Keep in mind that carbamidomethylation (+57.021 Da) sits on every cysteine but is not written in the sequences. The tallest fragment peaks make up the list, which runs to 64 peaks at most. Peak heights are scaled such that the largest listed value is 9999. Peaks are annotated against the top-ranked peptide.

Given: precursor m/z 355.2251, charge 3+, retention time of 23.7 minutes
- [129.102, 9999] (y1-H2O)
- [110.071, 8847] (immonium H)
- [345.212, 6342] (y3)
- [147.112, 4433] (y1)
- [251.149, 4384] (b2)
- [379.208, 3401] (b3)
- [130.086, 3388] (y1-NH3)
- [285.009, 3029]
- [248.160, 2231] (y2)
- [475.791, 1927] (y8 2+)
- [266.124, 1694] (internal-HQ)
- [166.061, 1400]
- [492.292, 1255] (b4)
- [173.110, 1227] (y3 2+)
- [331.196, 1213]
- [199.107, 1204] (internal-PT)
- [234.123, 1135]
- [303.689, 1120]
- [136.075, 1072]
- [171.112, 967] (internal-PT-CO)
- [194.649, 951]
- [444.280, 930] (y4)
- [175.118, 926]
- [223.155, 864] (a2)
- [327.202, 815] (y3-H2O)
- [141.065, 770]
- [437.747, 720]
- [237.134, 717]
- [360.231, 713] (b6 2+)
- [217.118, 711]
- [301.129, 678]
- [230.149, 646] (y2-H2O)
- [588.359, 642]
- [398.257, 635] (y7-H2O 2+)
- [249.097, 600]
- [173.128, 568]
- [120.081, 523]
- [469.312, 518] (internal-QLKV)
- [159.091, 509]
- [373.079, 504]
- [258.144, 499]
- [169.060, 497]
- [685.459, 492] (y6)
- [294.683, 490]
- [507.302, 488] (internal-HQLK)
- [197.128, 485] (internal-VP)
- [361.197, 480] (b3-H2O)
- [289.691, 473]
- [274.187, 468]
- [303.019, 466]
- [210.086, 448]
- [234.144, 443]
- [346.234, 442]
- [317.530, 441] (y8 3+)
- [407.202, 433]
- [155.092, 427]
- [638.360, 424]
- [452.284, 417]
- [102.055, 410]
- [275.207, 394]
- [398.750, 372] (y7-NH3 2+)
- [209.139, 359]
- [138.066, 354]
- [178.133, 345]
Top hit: LHQLKVPTK (99%)
Chemical formula: C49H86N14O12; Intensity explained: 70%; Cleavages seen: 8 of 8; From protein: Probable rRNA-processing protein EBP2 (EBNA1BP2, Q99848); Taxon: Homo sapiens

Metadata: Species of origin: Homo sapiens. The peptides come from proteins digested with trypsin. Fragment ions were generated by HCD.